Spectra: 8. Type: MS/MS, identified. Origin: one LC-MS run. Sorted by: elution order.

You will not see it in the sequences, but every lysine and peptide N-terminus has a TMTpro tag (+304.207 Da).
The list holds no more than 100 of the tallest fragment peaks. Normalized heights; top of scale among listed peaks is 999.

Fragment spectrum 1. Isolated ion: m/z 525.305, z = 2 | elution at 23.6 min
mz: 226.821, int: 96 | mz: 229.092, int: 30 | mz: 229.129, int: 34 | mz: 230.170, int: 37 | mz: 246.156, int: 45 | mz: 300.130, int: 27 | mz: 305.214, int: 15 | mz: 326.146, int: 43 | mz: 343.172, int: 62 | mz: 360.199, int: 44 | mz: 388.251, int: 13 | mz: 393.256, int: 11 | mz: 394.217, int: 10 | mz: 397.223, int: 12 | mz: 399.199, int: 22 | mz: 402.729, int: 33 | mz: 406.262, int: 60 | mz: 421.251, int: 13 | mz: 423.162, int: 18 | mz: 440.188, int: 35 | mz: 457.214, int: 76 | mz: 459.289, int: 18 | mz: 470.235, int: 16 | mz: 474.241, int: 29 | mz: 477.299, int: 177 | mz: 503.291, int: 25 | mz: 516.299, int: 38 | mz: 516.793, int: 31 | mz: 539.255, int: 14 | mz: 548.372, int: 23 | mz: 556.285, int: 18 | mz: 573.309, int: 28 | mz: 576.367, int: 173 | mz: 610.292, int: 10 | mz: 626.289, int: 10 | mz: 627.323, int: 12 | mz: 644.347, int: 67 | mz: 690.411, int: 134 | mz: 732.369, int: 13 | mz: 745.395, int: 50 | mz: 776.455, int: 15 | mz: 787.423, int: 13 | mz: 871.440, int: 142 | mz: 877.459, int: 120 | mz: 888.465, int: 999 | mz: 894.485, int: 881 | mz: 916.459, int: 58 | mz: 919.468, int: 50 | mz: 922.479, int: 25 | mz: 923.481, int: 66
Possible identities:
1) TAVNNAR (confidence 99%)
Modifications: only the fixed ones | Formula: C37[13C]7H77N13[15N]2O14 | Protein: Small ribosomal subunit protein bS20 (rpsT, Q6MMZ9) | Measured neutral mass: 1048.595 Da | Order not fixed by the main ion series: A6-R7
Fragment ions: y2-NH3 = 229.129, y2 = 246.156, internal NNA = 300.130, whole tag = 305.214, y3-NH3 = 343.172, y3 = 360.199, internal AVNN = 399.199, b1 = 406.262, y4-NH3 = 457.214, b2-H2O = 459.289, y4 = 474.241, b2 = 477.299, p-H2O^2 = 516.299, p-NH3^2 = 516.793, a3 = 548.372, y5-NH3 = 556.285, y5 = 573.309, b3 = 576.367, y6-NH3 = 627.323, y6 = 644.347, b4 = 690.411, b5-NH3 = 787.423

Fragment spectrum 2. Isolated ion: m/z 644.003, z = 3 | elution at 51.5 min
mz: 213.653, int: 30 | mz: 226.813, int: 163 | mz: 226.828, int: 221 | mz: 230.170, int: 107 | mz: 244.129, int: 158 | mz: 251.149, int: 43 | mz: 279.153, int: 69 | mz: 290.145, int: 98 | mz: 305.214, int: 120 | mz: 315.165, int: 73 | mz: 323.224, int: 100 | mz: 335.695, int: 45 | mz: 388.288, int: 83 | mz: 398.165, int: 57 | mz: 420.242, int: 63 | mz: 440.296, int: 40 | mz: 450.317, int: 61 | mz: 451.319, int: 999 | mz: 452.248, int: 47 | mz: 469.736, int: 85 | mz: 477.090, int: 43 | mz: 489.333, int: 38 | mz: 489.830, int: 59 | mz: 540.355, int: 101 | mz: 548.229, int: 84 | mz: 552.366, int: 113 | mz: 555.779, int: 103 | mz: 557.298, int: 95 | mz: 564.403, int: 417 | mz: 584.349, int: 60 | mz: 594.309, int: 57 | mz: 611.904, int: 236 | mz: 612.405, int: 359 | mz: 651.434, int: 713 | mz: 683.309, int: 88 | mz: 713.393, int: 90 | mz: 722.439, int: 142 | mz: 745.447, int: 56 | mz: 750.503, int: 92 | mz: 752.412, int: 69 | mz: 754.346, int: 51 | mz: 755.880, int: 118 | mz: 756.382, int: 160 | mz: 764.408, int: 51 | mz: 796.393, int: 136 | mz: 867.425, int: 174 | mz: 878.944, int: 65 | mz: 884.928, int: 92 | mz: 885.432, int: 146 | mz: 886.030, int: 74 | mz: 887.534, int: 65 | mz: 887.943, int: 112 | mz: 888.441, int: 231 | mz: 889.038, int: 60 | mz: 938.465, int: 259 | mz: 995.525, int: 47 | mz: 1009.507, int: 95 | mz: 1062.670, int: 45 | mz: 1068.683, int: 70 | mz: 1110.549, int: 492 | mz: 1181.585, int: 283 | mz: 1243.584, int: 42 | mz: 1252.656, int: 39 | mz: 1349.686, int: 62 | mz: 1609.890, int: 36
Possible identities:
1) DHILNTIRDEEDR (confidence 90%)
Modifications: only the fixed ones | Formula: C74[13C]7H133N23[15N]2O29 | Protein: Alanine--tRNA ligase (alaS, P61698) | Measured neutral mass: 1928.987 Da | Order not fixed by the main ion series: L4-D9, D12-R13
Fragment ions: b2^2 = 279.153, y2 = 290.145, whole tag = 305.214, b3^2 = 335.695, b1 = 420.242, y4 = 548.229, b2 = 557.298, y12^2 = 755.880, y12^2 M+1 = 756.382, y10-NH3 = 1243.584

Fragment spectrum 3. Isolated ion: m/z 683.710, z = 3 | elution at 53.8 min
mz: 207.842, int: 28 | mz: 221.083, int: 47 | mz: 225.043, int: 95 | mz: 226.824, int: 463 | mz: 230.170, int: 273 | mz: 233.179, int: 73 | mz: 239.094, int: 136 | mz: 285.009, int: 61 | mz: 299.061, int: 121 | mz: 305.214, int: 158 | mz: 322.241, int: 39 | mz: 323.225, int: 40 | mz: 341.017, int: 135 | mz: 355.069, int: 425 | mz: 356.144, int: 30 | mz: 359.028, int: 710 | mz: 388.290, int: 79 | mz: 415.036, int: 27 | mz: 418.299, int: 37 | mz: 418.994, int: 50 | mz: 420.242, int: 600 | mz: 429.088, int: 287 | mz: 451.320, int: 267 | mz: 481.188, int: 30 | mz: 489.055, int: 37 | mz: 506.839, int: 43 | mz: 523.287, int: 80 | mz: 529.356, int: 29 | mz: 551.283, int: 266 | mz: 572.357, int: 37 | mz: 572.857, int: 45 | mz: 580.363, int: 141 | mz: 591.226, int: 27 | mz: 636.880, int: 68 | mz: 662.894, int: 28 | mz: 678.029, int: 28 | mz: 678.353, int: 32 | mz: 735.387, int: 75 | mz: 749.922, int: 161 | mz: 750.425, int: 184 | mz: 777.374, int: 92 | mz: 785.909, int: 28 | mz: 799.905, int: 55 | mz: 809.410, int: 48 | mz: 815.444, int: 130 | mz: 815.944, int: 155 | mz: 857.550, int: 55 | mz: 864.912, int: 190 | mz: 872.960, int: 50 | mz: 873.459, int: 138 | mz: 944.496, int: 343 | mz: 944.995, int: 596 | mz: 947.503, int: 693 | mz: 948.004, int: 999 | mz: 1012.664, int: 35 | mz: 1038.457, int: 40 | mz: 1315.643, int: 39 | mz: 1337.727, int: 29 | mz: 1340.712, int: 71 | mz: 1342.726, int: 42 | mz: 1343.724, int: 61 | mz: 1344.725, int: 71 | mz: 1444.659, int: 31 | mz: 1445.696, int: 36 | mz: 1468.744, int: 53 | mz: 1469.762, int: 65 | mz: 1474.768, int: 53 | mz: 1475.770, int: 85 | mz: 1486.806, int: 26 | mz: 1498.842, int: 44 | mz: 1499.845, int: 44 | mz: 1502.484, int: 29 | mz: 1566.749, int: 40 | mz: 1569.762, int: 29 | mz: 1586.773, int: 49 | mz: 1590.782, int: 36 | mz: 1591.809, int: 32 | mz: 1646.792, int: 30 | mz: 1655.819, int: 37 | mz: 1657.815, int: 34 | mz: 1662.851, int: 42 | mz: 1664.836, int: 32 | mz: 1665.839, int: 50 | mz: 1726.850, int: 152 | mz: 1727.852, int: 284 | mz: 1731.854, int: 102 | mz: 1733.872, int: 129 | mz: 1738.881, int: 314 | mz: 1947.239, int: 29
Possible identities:
1) DMPEEMKEK (confidence 99%)
Modifications: only the fixed ones | Formula: C70[13C]21H152N14[15N]6O27S2 | Measured neutral mass: 2048.108 Da | Order not fixed by the main ion series: P3-E4
Fragment ions: whole tag = 305.214, b1 = 420.242, y1 = 451.320, y3^2 = 506.839, a2 = 523.287, b2 = 551.283, y4^2 = 572.357, y4^2 M+1 = 572.857, y2 = 580.363, y5^2 = 636.880, p-NH3^3 = 678.029, b7^2 = 735.387, y7^2 = 749.922, y7^2 M+1 = 750.425, b4 = 777.374, b8^2 = 799.905, y8^2 = 815.444, y8^2 M+1 = 815.944, y3 = 1012.664, b7 = 1469.762, y7 = 1498.842, y7 M+1 = 1499.845

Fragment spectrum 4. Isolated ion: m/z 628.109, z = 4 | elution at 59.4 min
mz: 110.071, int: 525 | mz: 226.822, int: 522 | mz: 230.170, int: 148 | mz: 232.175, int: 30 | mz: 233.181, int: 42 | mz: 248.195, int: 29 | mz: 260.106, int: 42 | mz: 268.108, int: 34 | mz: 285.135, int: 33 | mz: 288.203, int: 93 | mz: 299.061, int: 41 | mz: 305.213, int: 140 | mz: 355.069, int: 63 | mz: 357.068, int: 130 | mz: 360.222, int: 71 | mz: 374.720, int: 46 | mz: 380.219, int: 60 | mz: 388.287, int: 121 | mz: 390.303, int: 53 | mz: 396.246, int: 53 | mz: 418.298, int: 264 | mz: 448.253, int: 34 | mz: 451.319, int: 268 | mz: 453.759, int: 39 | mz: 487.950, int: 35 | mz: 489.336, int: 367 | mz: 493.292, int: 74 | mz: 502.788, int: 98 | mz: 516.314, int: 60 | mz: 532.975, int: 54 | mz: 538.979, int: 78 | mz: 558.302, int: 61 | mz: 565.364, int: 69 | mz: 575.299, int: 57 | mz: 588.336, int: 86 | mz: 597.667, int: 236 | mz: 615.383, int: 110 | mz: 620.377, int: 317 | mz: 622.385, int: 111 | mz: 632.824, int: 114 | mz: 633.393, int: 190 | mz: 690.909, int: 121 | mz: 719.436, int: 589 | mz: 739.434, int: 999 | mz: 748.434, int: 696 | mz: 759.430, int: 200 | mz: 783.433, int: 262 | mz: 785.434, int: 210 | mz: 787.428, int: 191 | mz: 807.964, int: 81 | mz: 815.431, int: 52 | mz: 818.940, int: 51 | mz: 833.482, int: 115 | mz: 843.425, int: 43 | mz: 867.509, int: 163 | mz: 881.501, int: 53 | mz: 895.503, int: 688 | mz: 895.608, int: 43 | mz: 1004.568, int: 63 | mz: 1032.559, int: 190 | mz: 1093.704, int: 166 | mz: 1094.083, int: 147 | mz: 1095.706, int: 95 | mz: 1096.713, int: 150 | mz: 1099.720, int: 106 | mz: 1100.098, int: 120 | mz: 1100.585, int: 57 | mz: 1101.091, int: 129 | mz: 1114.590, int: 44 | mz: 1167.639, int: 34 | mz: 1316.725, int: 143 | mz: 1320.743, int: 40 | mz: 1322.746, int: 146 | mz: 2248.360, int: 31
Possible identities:
1) LAMQFHPDKNPGNK (confidence 99%)
Modifications: only the fixed ones | Formula: C94[13C]21H184N24[15N]6O29S | Protein: Chaperone protein DnaJ (dnaJ, Q6MNG0) | Measured neutral mass: 2508.407 Da | Order not fixed by the main ion series: none
Fragment ions: immonium H = 110.071, internal MQ = 260.106, internal FH = 285.135, whole tag = 305.213, y4^2 = 360.222, a1 = 390.303, b1 = 418.298, y1 = 451.319, b2 = 489.336, y8^3 = 493.292, y9^3 = 538.979, y2 = 565.364, b10^3 = 597.667, b3 = 620.377, y3 = 622.385, y6^2 = 633.393, y7^2 = 690.909, y4 = 719.436, y8^2 = 739.434, b4 = 748.434, internal PDKN = 759.430, y9^2 = 807.964, y5 = 833.482, a5 = 867.509, y10^2 = 881.501, b5 = 895.503, a6 = 1004.568, b6 = 1032.559

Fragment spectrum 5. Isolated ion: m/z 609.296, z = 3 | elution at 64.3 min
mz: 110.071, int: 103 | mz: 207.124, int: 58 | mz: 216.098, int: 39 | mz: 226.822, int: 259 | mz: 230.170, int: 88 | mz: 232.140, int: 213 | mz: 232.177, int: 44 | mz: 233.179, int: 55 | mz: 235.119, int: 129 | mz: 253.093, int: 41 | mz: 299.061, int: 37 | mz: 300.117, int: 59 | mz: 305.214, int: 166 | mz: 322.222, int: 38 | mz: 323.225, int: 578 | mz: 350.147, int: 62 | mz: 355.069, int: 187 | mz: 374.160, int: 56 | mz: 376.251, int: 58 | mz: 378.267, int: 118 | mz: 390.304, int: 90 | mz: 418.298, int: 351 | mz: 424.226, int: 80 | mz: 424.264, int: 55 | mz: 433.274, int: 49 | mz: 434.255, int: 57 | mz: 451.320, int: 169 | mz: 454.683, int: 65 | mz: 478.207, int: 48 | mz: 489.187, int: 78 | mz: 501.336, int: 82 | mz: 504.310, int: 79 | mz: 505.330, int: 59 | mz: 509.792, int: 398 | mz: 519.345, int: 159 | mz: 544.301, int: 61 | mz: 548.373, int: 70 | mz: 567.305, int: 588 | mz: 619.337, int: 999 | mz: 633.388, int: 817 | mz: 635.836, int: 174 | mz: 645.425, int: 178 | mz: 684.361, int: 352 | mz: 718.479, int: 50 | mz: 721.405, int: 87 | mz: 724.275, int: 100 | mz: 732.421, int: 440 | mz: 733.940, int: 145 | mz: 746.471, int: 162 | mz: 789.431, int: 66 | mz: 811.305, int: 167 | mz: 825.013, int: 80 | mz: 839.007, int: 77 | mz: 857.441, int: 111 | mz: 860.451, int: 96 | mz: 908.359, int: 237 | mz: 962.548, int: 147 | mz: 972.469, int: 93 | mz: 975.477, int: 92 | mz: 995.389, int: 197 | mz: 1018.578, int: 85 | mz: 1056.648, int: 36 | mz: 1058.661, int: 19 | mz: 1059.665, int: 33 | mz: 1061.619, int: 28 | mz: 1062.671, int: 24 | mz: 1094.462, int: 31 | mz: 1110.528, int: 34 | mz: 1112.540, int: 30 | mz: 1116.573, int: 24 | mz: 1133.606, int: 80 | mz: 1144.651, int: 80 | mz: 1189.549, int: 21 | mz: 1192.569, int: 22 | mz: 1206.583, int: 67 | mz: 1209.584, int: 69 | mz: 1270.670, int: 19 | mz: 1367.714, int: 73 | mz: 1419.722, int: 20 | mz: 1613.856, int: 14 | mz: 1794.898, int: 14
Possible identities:
1) AGADIVSPSDMMDGR (confidence 99%)
Modifications: only the fixed ones | Formula: C68[13C]7H125N19[15N]2O27S2 | Protein: Delta-aminolevulinic acid dehydratase (hemB, Q6MHU2) | Measured neutral mass: 1824.866 Da | Order not fixed by the main ion series: D10-M11, M12-D13, G14-R15
Fragment ions: y2 = 232.140, internal PSD = 300.117, whole tag = 305.214, b1 = 376.251, b2 = 433.274, y8^2 = 454.683, y4 = 478.207, b3 = 504.310, b4 = 619.337, y6 = 724.275, b5 = 732.421, y7 = 811.305, y8 = 908.359, y9 = 995.389, y10 = 1094.462

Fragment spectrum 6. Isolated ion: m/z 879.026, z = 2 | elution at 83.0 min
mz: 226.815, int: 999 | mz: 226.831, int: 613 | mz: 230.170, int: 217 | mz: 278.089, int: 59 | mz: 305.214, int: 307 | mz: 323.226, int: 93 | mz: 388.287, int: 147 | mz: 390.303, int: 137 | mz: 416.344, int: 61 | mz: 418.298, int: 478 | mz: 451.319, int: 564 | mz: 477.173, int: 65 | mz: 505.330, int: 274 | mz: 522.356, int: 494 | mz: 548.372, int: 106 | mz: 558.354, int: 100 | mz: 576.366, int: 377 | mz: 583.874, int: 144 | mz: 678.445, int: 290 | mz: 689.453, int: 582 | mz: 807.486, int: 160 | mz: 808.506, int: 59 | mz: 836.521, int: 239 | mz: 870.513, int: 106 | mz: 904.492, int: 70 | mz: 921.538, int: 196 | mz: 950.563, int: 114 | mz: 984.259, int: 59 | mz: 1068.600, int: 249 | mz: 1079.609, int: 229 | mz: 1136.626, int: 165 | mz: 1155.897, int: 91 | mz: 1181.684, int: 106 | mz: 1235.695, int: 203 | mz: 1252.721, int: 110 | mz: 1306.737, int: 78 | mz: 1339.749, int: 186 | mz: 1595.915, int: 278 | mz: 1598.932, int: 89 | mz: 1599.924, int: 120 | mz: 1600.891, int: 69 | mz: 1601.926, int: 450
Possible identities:
1) LSALFNEGVAK (confidence 99%)
Modifications: only the fixed ones | Formula: C68[13C]14H135N15[15N]4O22 | Protein: arsenite-transporting ATPase (Bd3762, Q6MH03) | Measured neutral mass: 1756.037 Da | Order not fixed by the main ion series: none
Fragment ions: whole tag = 305.214, a1 = 390.303, b1 = 418.298, y1 = 451.319, b2 = 505.330, y2 = 522.356, a3 = 548.372, b3-H2O = 558.354, b3 = 576.366, y4 = 678.445, b4 = 689.453, y5 = 807.486, b5 = 836.521, p-NH3^2 = 870.513, y6 = 921.538, b6 = 950.563, y7 = 1068.600, b7 = 1079.609, b8 = 1136.626, y8 = 1181.684, b9 = 1235.695, y9 = 1252.721, b10 = 1306.737, y10 = 1339.749

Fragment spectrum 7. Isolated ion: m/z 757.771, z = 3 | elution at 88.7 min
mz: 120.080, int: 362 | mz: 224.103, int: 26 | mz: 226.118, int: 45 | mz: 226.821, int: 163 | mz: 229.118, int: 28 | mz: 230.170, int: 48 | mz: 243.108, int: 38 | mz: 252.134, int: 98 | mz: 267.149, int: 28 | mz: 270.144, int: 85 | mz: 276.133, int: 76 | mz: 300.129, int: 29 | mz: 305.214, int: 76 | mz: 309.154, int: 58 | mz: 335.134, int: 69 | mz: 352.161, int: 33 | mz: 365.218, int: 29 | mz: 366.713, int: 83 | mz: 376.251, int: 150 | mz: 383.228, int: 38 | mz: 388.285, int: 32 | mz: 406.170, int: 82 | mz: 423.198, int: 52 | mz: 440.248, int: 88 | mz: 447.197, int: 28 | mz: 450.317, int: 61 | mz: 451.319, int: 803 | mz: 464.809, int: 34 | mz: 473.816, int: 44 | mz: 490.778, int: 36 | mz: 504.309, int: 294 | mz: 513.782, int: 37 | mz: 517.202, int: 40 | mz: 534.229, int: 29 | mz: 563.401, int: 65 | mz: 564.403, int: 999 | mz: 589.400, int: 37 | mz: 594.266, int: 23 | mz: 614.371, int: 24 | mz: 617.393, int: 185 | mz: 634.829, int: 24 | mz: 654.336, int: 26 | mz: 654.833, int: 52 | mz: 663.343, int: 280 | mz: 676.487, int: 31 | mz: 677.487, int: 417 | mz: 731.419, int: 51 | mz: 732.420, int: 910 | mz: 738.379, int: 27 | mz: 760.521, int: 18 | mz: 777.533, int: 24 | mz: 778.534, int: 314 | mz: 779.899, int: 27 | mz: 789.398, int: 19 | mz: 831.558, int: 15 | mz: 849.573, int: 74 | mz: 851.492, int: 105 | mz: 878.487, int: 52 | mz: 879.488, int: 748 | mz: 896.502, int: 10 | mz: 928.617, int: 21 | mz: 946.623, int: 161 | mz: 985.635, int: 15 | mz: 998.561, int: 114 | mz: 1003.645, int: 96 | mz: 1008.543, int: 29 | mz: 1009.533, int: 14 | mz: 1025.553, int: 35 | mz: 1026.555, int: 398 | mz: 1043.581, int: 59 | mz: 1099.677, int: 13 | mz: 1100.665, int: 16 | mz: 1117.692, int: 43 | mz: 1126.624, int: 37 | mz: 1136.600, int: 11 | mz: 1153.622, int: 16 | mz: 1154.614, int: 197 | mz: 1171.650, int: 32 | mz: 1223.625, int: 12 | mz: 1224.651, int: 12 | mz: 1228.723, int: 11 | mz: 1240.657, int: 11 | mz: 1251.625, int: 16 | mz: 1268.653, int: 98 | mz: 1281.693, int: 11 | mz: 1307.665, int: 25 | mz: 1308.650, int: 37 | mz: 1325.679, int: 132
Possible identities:
1) AQLDFFQNGPATLLK (confidence 99%)
Modifications: only the fixed ones | Formula: C93[13C]14H169N21[15N]4O28 | Protein: Lipoprotein (Bd1261, Q6MNJ2) | Measured neutral mass: 2270.291 Da | Order not fixed by the main ion series: none
Fragment ions: immonium F = 120.080, internal GPA = 226.118, internal LD = 229.118, internal QN = 243.108, internal PAT-H2O = 252.134, internal PAT = 270.144, internal FQ = 276.133, internal QNG = 300.129, whole tag = 305.214, b1 = 376.251, internal PATL = 383.228, internal FQNG = 447.197, y1 = 451.319, y6-H2O^2 = 464.809, y6^2 = 473.816, b2 = 504.309, y2 = 564.403, a3 = 589.400, y9-H2O^2 = 614.371, b3 = 617.393, y3 = 677.487, b4 = 732.420, y4-H2O = 760.521, y4 = 778.534, y5-H2O = 831.558, y5 = 849.573, a5 = 851.492, b5 = 879.488, y6-H2O = 928.617, y6 = 946.623, y7-H2O = 985.635, a6 = 998.561, y7 = 1003.645, b6-H2O = 1008.543, b6-NH3 = 1009.533, b6 = 1026.555, y8-H2O = 1099.677, y8-NH3 = 1100.665, y8 = 1117.692, a7 = 1126.624, b7-H2O = 1136.600, b7 = 1154.614, y9-NH3 = 1228.723, a8 = 1240.657, b8-NH3 = 1251.625, b8 = 1268.653, b9-H2O = 1307.665, b9-NH3 = 1308.650, b9 = 1325.679

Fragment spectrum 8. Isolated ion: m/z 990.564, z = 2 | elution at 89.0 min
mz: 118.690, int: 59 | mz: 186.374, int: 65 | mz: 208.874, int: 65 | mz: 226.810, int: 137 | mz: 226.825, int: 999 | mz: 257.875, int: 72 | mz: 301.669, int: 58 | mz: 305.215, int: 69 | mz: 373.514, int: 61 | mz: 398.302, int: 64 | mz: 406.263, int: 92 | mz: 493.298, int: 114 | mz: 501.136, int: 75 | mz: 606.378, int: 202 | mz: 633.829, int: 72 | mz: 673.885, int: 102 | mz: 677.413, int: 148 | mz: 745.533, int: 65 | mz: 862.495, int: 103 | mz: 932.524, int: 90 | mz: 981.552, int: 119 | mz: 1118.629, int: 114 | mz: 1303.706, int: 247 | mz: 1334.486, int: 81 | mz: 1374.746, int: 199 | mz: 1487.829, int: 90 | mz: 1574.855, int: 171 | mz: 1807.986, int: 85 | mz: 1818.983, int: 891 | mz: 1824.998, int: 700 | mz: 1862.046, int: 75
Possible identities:
1) TSLAGQSVANLFQALR (confidence 90%)
Modifications: only the fixed ones | Formula: C81[13C]7H147N23[15N]2O26 | Protein: Uncharacterized protein (Bd1874, Q6MLX9) | Measured neutral mass: 1979.113 Da | Order not fixed by the main ion series: G5-Q6, S7-V8, A9-R16
Fragment ions: whole tag = 305.215, b1 = 406.263, b2 = 493.298, b3 = 606.378, b4 = 677.413, b6 = 862.495, y8 = 932.524, p-H2O^2 = 981.552, y10 = 1118.629, y12 = 1303.706, y13 = 1374.746, y14 = 1487.829, y15 = 1574.855

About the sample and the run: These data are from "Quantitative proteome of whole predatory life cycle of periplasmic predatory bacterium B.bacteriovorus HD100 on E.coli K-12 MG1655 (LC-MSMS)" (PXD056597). This one is from Bdellovibrio bacteriovorus HD100. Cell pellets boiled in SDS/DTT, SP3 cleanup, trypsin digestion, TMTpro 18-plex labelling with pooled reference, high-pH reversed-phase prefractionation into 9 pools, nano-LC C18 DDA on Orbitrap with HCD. Protein digestion was performed with trypsin. Note that the instrument was Orbitrap Fusion Lumos.